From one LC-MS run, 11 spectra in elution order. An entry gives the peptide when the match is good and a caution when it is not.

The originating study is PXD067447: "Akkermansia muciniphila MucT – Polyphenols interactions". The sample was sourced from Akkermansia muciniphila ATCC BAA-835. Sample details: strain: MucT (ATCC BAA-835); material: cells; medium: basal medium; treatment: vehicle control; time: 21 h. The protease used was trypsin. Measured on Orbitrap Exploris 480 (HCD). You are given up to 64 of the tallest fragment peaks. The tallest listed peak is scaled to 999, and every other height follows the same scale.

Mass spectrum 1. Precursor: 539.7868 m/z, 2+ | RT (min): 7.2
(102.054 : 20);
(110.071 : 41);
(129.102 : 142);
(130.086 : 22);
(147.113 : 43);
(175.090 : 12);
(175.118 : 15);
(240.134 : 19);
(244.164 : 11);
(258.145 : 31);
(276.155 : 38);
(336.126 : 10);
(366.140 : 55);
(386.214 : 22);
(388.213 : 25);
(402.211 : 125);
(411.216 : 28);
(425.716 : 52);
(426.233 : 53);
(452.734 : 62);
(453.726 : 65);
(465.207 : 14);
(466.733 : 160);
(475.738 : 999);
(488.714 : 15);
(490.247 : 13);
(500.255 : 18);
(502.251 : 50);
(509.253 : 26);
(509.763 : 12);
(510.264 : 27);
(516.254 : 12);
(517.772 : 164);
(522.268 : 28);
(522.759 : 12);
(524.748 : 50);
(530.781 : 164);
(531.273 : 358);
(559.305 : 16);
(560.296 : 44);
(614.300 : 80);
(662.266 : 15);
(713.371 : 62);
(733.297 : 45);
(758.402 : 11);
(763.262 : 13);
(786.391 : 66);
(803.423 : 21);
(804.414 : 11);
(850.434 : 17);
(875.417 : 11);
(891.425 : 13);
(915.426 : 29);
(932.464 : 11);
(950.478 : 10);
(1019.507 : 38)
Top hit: RRYTPEEK 0.90
Elemental formula: C46H75N15O15; Monoisotopic mass: 1077.5567 Da; Share of listed intensity explained: 40%; From protein: Transposase IS3/IS911 family protein (Amuc_0127, B2ULS7); Measured neutral mass: 1077.559 Da
Assignments: 531.273: parent-NH3^2, 530.781: parent-H2O^2, 466.733: b7^2, 129.102: y1-H2O, 402.211: b6^2, 786.391: b6-NH3, 452.734: y7-H2O^2, 502.251: y4, 560.296: b4-NH3, 147.113: y1, 276.155: y2, 258.145: y2-H2O, 915.426: b7-NH3, 130.086: y1-NH3, 803.423: b6, 102.054: imm E, 559.305: b4-H2O, 932.464: b7

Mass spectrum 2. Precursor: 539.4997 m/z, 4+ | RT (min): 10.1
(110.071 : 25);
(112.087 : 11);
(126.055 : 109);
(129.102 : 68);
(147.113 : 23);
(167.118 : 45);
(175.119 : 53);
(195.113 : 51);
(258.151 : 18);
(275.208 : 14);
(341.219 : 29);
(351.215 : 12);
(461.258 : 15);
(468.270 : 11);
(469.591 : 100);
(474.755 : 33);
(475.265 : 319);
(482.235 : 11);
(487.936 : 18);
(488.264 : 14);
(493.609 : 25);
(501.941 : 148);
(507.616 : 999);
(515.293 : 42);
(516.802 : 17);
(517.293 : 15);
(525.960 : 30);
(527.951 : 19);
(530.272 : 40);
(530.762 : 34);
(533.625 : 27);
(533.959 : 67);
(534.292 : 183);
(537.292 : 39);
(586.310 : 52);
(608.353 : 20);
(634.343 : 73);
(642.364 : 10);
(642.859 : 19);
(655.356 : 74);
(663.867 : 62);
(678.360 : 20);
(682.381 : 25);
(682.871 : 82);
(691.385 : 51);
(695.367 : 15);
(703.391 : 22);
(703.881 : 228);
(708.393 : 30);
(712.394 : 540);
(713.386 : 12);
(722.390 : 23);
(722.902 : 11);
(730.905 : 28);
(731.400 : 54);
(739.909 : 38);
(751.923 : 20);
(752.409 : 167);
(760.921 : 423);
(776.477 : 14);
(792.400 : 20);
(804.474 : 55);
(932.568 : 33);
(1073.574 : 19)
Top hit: M[Oxidation]MRDELSKEESSSNPDRK 0.30; MM[Oxidation]RDELSKEESSSNPDRK 0.30
Measured neutral mass: 2153.970 Da
Assignments (best match): 129.102: y1-H2O, 515.293: y4, 147.113: y1, 258.151: y4^2, 112.087: imm R-NH3

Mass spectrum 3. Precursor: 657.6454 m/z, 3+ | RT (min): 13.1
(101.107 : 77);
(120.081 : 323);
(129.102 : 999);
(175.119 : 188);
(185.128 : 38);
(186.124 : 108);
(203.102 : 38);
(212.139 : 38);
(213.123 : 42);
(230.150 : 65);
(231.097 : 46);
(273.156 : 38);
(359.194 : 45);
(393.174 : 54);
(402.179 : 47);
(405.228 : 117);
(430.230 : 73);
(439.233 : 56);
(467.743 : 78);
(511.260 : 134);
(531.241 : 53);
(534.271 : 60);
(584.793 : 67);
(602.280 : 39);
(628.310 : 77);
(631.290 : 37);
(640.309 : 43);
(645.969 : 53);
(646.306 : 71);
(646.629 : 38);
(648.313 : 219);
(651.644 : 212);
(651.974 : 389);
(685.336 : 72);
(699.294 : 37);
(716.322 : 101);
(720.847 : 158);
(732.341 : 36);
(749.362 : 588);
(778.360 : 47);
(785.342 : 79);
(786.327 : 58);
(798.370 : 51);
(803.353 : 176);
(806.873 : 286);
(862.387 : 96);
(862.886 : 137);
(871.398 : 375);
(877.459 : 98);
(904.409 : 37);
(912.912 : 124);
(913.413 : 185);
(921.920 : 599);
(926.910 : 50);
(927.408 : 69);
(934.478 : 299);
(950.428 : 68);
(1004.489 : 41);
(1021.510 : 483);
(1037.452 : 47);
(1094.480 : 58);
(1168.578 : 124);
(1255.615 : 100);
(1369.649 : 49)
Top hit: KTEGDANSFSGKTNEMVR 0.99
Elemental formula: C80H131N25O31S; Monoisotopic mass: 1969.9164 Da; Share of listed intensity explained: 83%; From protein: Cell division protein FtsA (ftsA, B2ULV3); Measured neutral mass: 1969.914 Da
Assignments: 921.920: y17^2, 749.362: y6, 1021.510: y9, 651.974: parent-NH3^3, 871.398: y16^2, 120.081: imm F, 934.478: y8, 806.873: y15^2, 648.313: y5, 651.644: parent-H2O^3, 175.119: y1, 913.413: y17-NH3^2, 803.353: b8, 720.847: y13^2, 862.886: y16-NH3^2, 511.260: y9^2, 1168.578: y10, 912.912: y17-H2O^2, 405.228: y3, 186.124: int. GK, 716.322: b7, 1255.615: y11, 877.459: y7, 862.387: y16-H2O^2, 785.342: b8-H2O, 467.743: y8^2, 101.107: a1, 628.310: y11^2, 430.230: y7-H2O^2, 685.336: y12^2, 950.428: b9, 584.793: y10^2, 230.150: b2, 534.271: y4, 786.327: b8-NH3, 1094.480: b11, 439.233: y7^2, 393.174: b8-H2O^2, 531.241: b5, 1369.649: y12, 1037.452: b10, 402.179: b8^2, 778.360: y14^2, 231.097: int. TE, 359.194: b3, 213.123: b2-NH3, 1004.489: y9-NH3, 602.280: b6, 203.102: int. TE-CO, 212.139: b2-H2O, 273.156: int. SGK, 699.294: b7-NH3, 631.290: y5-NH3, 732.341: y6-NH3

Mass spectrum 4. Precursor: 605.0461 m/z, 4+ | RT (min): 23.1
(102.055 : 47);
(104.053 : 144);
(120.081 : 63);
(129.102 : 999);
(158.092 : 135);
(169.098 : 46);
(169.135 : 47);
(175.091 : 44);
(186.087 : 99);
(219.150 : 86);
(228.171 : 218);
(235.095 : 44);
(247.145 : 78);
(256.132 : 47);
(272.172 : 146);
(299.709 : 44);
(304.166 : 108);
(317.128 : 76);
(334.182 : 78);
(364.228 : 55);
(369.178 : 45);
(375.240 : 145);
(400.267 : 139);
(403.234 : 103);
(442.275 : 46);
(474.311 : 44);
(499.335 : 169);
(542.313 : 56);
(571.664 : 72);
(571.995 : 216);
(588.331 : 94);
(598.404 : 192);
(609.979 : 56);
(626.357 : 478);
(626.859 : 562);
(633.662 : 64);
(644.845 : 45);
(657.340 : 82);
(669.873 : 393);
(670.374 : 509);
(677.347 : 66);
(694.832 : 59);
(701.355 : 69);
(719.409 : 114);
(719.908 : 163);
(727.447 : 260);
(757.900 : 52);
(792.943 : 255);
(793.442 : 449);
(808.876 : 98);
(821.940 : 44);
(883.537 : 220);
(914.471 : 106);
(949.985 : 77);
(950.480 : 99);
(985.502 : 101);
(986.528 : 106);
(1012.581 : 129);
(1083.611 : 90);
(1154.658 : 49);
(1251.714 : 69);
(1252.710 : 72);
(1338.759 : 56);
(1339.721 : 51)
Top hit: NAMMAAGQQSHALEDFKRFHK 0.90
Elemental formula: C104H161N33O30S2; Monoisotopic mass: 2416.1529 Da; Share of listed intensity explained: 25%; From protein: Tetratricopeptide repeat protein (Amuc_0965, B2UQR2); Measured neutral mass: 2416.155 Da
Assignments: 129.102: y1-H2O, 104.053: imm M, 158.092: a2, 914.471: y15^2, 985.502: y17^2, 186.087: b2, 950.480: y16^2 M+1, 657.340: y17^3, 949.985: y16^2, 317.128: b3, 633.662: y16^3, 120.081: imm F, 609.979: y15^3, 757.900: y12^2, 102.055: imm E, 821.940: y13^2
Likely co-fragmented peptide: VKFVSPAAEGVEVVKPR [z=3] - 228.171: b2, 272.172: y2, 375.240: b3, 400.267: y3, 474.311: b4, 499.335: y4, 598.404: y5, 727.447: y6, 883.537: y8, 986.528: b10, 1012.581: y9, 1083.611: y10, 1154.658: y11, 1251.714: y12

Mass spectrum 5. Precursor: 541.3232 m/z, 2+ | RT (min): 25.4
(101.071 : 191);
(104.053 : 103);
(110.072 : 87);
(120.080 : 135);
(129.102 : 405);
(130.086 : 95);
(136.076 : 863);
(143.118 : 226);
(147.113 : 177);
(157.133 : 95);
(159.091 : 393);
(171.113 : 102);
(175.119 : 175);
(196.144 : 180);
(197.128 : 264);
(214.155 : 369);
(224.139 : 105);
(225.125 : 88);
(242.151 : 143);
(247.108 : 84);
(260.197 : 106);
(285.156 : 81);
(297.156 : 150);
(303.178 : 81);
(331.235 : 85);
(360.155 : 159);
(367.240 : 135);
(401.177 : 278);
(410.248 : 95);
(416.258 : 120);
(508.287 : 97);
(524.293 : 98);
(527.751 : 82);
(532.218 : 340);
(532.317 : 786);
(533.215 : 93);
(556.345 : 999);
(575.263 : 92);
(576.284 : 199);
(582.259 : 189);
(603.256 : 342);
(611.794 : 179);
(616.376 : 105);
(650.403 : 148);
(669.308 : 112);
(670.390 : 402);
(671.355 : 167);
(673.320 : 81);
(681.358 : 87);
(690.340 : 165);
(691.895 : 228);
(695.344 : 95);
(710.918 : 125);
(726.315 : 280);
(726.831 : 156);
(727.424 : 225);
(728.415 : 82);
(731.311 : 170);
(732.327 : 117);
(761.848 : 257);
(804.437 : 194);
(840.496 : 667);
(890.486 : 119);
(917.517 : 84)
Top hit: QLGLNPGAALK 0.99
Elemental formula: C48H84N14O14; Monoisotopic mass: 1080.6291 Da; Share of listed intensity explained: 40%; From protein: Alpha-2-macroglobulin domain protein (Amuc_1565, B2ULJ9); Measured neutral mass: 1080.632 Da
Assignments: 556.345: y6, 532.317: parent-H2O^2, 840.496: y9, 129.102: y1-H2O, 670.390: y7, 214.155: a2, 804.437: b9-H2O, 101.071: a1, 147.113: y1, 297.156: int. PGAA, 242.151: b2, 260.197: y2, 224.139: b2-H2O, 508.287: b5-H2O, 130.086: y1-NH3, 225.125: b2-NH3, 331.235: y3, 917.517: b10-H2O, 285.156: int. GLN

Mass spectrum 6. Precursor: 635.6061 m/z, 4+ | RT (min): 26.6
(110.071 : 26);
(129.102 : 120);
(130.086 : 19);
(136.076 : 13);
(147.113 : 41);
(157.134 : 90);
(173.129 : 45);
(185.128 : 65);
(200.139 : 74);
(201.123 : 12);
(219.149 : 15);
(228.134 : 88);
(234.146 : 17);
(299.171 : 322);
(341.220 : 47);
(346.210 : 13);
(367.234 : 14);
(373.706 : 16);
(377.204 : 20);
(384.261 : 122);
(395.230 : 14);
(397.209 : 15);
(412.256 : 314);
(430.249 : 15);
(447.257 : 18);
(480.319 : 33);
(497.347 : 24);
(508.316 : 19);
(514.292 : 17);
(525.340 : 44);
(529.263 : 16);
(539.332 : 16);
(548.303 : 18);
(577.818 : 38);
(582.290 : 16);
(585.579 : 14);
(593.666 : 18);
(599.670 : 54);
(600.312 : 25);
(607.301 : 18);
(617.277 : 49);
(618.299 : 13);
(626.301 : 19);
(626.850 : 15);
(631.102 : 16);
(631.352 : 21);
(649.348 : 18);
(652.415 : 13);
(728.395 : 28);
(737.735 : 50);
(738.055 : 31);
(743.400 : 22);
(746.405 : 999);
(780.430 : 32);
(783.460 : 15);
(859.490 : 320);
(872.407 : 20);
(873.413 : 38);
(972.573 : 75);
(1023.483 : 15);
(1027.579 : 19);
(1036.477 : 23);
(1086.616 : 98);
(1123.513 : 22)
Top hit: SLKWLDQRDKNKPFMLVVGHK 0.90
Elemental formula: C116H187N33O29S; Monoisotopic mass: 2538.3893 Da; Share of listed intensity explained: 15%; From protein: Sulfatase (Amuc_1033, B2UQX4); Measured neutral mass: 2538.395 Da
Assignments: 129.102: y1-H2O, 599.670: y15^3, 737.735: y18^3, 173.129: a2, 147.113: y1, 780.430: y19^3, 110.071: imm H, 743.400: b6, 631.352: parent-NH3^4, 130.086: y1-NH3, 1027.579: b8, 514.292: b8^2, 631.102: parent-H2O^4, 539.332: y5, 626.850: b10-H2O^2, 783.460: y7, 585.579: y19^4, 652.415: y6, 201.123: b2

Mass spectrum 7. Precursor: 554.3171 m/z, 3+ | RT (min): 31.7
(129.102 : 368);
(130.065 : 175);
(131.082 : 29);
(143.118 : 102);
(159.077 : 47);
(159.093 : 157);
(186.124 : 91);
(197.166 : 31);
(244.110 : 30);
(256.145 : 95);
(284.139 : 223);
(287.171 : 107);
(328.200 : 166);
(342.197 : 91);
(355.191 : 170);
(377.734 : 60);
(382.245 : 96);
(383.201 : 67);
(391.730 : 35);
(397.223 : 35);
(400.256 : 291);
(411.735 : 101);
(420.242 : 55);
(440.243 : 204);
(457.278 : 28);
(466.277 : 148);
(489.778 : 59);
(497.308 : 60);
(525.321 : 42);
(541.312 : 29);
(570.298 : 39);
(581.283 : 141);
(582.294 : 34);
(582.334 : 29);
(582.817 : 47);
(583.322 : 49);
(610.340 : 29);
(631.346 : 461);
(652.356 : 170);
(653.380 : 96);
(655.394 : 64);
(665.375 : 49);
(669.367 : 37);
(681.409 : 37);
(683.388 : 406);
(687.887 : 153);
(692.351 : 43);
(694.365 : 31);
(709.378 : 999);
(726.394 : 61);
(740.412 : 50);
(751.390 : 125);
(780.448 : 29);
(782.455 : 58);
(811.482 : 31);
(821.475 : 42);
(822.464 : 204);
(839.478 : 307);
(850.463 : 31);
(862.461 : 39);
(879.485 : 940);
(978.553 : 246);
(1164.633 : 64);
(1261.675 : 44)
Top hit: TGKLPWVGIGWYRK 0.99
Elemental formula: C81H121N21O17; Monoisotopic mass: 1659.9249 Da; Share of listed intensity explained: 83%; From protein: Glycoside hydrolase family 2 sugar binding (Amuc_0290, B2UMS6); Measured neutral mass: 1659.929 Da
Assignments: 709.378: y5, 879.485: y7, 631.346: y10^2, 683.388: b6, 129.102: y1-H2O, 839.478: b8, 400.256: b4, 978.553: y8, 284.139: int. PW, 440.243: y7^2, 822.464: y6, 652.356: y4, 355.191: y5^2, 159.093: imm W, 687.887: y11^2, 466.277: y3, 287.171: b3, 411.735: y6^2, 382.245: b4-H2O, 256.145: int. PW-CO, 186.124: int. GK, 342.197: b6^2, 655.394: a6, 1164.633: y9, 497.308: b5, 489.778: y8^2, 782.455: b7, 420.242: b8^2, 665.375: b6-H2O, 583.322: y9^2 M+1, 582.817: y9^2, 159.077: b2, 1261.675: y10, 692.351: y5-NH3, 525.321: int. KLPW, 862.461: y7-NH3, 397.223: int. LPW, 391.730: b7^2, 811.482: a8, 244.110: int. GW, 780.448: y13^2, 131.082: a2

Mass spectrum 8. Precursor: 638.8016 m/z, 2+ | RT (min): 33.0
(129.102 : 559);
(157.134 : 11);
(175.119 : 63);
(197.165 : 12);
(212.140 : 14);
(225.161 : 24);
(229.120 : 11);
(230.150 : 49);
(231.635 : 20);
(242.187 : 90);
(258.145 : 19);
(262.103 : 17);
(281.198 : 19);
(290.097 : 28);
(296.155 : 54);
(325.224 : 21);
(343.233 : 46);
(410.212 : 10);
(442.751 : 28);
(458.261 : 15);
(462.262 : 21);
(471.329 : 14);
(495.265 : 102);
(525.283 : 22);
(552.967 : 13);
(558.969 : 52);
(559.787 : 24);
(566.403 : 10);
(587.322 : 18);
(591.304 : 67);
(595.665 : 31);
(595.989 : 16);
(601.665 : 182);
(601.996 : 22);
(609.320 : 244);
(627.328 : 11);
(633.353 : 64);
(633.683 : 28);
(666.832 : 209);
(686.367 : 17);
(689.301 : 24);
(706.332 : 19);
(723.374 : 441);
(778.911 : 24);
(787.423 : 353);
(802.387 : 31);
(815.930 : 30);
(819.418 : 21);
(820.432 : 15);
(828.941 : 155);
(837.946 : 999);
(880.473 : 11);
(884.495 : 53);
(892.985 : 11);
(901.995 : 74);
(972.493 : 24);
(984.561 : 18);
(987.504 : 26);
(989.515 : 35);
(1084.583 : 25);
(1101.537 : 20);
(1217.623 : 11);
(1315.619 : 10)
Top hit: CWCPSIQNLGR 0.90
Elemental formula: C54H85N17O15S2; Monoisotopic mass: 1275.5852 Da; Share of listed intensity explained: 5%; From protein: Sulfatase (Amuc_1033, B2UQX4); Measured neutral mass: 1275.589 Da
Assignments: 175.119: y1, 884.495: y8, 290.097: b2, 442.751: y8^2, 987.504: y9, 587.322: y5, 262.103: a2
Likely co-fragmented peptide: LKTKLDVEGILDEMRR [z=3] - 242.187: b2, 343.233: b3, 462.262: y3, 471.329: b4, 591.304: y4, 706.332: y5, 819.418: y6, 989.515: y8, 1217.623: y10

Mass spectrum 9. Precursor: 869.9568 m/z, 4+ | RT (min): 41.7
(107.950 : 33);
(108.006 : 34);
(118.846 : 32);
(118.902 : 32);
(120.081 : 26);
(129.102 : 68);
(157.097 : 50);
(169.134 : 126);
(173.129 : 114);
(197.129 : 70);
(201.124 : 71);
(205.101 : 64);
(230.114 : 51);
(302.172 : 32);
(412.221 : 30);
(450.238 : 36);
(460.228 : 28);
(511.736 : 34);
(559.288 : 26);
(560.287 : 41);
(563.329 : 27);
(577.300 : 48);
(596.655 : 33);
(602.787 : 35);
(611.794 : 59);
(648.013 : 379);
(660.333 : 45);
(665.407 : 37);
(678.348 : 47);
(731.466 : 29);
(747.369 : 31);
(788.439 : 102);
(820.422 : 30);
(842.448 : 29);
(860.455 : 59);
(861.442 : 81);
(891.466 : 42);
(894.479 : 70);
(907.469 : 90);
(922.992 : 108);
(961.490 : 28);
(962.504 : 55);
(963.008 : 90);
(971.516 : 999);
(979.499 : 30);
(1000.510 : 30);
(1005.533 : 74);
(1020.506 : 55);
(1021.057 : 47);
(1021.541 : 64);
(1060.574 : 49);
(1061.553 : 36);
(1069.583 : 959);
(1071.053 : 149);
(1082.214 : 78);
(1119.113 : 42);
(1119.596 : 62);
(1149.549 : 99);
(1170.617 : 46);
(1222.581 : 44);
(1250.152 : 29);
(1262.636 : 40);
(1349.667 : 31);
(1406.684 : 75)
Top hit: SLTQFTSITGTCVPVPGPDMDTDRIIPARFLK 0.90
Elemental formula: C154H250N40O47S2; Monoisotopic mass: 3475.7843 Da; Share of listed intensity explained: 71%; From protein: 3-isopropylmalate dehydratase (Amuc_0667, B2UPW9); Measured neutral mass: 3475.798 Da
Assignments: 971.516: y17^2, 1069.583: y19^2, 648.013: y17^3, 169.134: int. VP-CO, 173.129: a2, 922.992: y16^2, 788.439: y13^2, 963.008: y17-NH3^2, 861.442: b8-NH3, 201.124: b2, 894.479: y15^2, 197.129: int. VP, 129.102: y1-H2O, 860.455: b8-H2O, 962.504: y17-H2O^2, 230.114: int. TQ, 1060.574: y19-H2O^2, 577.300: b5, 1021.057: y18^2, 678.348: b6, 1170.617: y21^2, 660.333: b6-H2O, 1222.581: b12-H2O, 1119.113: y20^2, 665.407: y11^2, 596.655: y15^3, 302.172: b3, 747.369: b7-H2O, 412.221: b4-H2O, 559.288: b5-H2O, 120.081: imm F
Likely co-fragmented peptide: YGIGSIEEAEQLCLSK [z=2] - 450.238: y4, 820.422: y7, 891.466: y8, 1020.506: y9, 1149.549: y10, 1262.636: y11, 1349.667: y12, 1406.684: y13

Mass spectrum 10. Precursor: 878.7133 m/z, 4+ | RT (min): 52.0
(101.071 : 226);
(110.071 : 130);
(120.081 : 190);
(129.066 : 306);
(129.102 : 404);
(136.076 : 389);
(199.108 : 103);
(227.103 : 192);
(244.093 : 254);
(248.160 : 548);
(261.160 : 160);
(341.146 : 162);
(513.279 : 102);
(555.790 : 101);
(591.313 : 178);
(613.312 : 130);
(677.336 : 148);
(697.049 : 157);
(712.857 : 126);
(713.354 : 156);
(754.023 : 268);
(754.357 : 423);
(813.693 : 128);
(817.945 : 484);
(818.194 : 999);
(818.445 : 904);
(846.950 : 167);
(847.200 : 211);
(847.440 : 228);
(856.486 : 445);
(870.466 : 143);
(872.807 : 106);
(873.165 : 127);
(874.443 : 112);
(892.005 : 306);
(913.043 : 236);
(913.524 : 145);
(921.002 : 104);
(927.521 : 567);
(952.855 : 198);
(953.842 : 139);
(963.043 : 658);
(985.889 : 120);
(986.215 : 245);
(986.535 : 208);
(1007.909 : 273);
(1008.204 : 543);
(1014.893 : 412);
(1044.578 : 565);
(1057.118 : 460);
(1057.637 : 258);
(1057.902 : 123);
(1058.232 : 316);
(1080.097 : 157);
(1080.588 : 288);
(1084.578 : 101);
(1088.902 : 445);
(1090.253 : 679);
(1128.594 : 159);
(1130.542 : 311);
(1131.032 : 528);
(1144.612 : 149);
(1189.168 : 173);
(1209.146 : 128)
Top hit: GADPESVGRLLEEAYAAAPFVRLLGRNQPADTK 0.90
Elemental formula: C154H247N45O49; Monoisotopic mass: 3510.8219 Da; Share of listed intensity explained: 63%; From protein: N-acetyl-gamma-glutamyl-phosphate reductase (argC, B2UKZ6); Measured neutral mass: 3510.824 Da
Assignments: 818.194: y30^4 M+1, 818.445: y30^4 M+2, 1090.253: y30^3, 963.043: y18^2, 927.521: y17^2, 1044.578: y19^2, 248.160: y2, 817.945: y30^4, 856.486: y15^2, 1088.902: b31^3, 1014.893: y28^3, 129.102: y1-H2O, 136.076: imm Y, 1058.232: y29^3 M+1, 892.005: y16^2, 129.066: b2, 244.093: b3, 986.215: y27^3 M+1, 101.071: a2, 952.855: y26^3, 227.103: int. PE, 120.081: imm F, 341.146: b4, 1128.594: y31^3, 1080.097: y20^2, 713.354: b14^2 M+1, 1144.612: y21^2, 677.336: b13^2, 1209.146: y22^2, 712.857: b14^2, 1057.902: y29^3, 985.889: y27^3, 199.108: int. PE-CO

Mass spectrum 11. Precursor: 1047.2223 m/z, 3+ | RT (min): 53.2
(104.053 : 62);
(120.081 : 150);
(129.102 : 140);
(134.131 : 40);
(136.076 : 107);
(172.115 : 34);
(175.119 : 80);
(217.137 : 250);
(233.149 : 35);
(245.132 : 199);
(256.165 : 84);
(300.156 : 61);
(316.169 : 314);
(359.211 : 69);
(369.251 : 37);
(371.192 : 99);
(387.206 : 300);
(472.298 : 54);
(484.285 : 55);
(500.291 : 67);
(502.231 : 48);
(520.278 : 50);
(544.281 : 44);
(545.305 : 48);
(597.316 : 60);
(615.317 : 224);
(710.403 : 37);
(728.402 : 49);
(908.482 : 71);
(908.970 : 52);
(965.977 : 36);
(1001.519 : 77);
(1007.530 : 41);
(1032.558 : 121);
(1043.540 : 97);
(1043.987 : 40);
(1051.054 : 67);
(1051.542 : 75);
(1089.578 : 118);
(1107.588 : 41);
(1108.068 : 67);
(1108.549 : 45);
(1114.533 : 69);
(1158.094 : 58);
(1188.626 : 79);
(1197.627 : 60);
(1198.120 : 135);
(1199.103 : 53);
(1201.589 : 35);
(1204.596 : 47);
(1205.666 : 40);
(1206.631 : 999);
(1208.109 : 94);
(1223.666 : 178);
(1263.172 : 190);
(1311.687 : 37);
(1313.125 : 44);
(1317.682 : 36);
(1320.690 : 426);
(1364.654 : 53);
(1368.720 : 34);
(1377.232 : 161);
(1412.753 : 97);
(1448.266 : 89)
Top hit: MLAAIDLPTLVADLQEQLDNTNSKQNKR 0.99
Elemental formula: C133H227N39O46S; Monoisotopic mass: 3138.6343 Da; Share of listed intensity explained: 72%; From protein: DNA-directed RNA polymerase subunit beta' (rpoC, B2UQY1); Measured neutral mass: 3138.645 Da
Assignments: 1206.631: y21^2, 1320.690: y23^2, 316.169: b3, 387.206: b4, 217.137: a2, 615.317: b6, 245.132: b2, 1263.172: y22^2, 1377.232: y24^2, 1198.120: y21-NH3^2, 1089.578: y9, 371.192: int. LQE, 1412.753: y25^2, 1448.266: y26^2, 256.165: int. LAA, 175.119: y1, 1001.519: y17^2, 908.482: y15^2, 359.211: a4, 1051.054: y18^2, 500.291: b5, 104.053: imm M, 300.156: int. AID, 1197.627: y21-H2O^2, 597.316: b6-H2O, 1158.094: y20^2, 472.298: a5, 728.402: b7, 545.305: y4, 1204.596: y10, 1107.588: y19^2, 369.251: int. LAAI, 1311.687: y23-H2O^2, 710.403: b7-H2O, 1317.682: y11, 965.977: y16^2, 1368.720: y24-NH3^2